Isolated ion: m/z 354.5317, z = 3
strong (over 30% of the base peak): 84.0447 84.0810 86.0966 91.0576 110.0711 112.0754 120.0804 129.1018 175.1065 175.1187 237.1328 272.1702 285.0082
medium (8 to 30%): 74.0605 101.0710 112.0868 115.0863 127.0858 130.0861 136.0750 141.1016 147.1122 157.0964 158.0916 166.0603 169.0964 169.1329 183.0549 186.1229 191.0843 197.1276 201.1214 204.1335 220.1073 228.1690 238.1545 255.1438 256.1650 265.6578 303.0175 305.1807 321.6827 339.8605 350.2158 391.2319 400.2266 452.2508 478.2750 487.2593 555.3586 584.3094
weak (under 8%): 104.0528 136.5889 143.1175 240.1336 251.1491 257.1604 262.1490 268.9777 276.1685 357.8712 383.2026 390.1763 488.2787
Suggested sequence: VHLQPSQPR
Estimated probability: 99%
Modifications: none | Error: -4.2 ppm | Bonds covered: 7 of 8 | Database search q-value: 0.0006 | Protein's organism: Nitrospira moscoviensis | Precursor neutral mass: 1060.573 Da | Residues whose order the peaks leave open: V1-H2
Labelled peaks:
Imm-L/I 86.0966
y2 272.1702
Imm-H 110.0711
y1 175.1187
Imm-Q-NH3 84.0447
b2 237.1328
b3 350.2158
b4 478.2750
Imm-Q 101.0710
y4 487.2593
y3 400.2266
y1-NH3 158.0916
y2-NH3 255.1438
Imm-R-NH3 112.0868
y5 584.3094
y3-NH3 383.2026
y2 2+ 136.5889

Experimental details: Source organism: Nitrospira moscoviensis. The sample: run type: fraction series; strain: M-1; genome: NZ_CP011801.1; material: cells; medium: NOB mineral salts medium with nitrite; setting: membrane bioreactor, steady state; extract: soluble protein fraction, high pH reversed-phase fractionated; fraction: high pH fraction 3. Digestion protease: trypsin. The experiment used Q Exactive as its mass spectrometer.